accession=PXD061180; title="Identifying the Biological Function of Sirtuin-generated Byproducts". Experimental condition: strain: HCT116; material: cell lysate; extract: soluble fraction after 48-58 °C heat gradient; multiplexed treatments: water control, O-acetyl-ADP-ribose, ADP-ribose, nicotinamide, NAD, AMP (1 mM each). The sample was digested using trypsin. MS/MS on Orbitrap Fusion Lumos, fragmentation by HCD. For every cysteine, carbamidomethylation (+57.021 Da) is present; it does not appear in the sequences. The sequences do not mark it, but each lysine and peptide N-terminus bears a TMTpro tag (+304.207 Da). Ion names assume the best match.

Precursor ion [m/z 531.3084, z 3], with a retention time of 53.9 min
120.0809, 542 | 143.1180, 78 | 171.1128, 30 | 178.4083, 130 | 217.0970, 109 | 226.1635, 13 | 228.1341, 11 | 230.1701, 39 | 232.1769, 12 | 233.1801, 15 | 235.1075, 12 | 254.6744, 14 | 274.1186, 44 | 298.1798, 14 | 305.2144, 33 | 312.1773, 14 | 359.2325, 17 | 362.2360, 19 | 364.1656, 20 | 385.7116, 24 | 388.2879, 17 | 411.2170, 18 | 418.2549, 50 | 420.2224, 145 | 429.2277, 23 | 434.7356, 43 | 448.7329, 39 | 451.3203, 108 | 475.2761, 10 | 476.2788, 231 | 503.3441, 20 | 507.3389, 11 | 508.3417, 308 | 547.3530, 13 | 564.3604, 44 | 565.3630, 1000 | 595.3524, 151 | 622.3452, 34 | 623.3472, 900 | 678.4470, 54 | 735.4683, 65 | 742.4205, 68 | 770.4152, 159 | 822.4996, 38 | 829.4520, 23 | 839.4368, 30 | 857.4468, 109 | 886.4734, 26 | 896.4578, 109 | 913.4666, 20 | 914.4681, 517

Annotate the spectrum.
451.3203 y1+ +K, 226.1635 y1++, 508.3417 y2+ +G, 254.6744 y2++, 565.3630 y3+ +G, 678.4470 y4+ +L, 735.4683 y5+ +G, 822.4996 y6+ +S, 362.2360 b1+ +G, 476.2788 b3+ +GG, 623.3472 b4+ +F, 770.4152 b5+ +F, 857.4468 b6+ +S, 914.4681 b7+ +G, 547.3530 y3-H2O+, 839.4368 b6-H2O+, 896.4578 b7-H2O+, 595.3524 a4+, 742.4205 a5+, 829.4520 a6+, 886.4734 a7+, 143.1180 int(GL-CO), 171.1128 int(GL), 217.0970 int(FS-H2O), 228.1341 int(GLG), 235.1075 int(FS), 120.0809 Imm-F, 305.2144 whole tag

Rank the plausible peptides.
GGGFFSGLGGK
ID confidence: 99%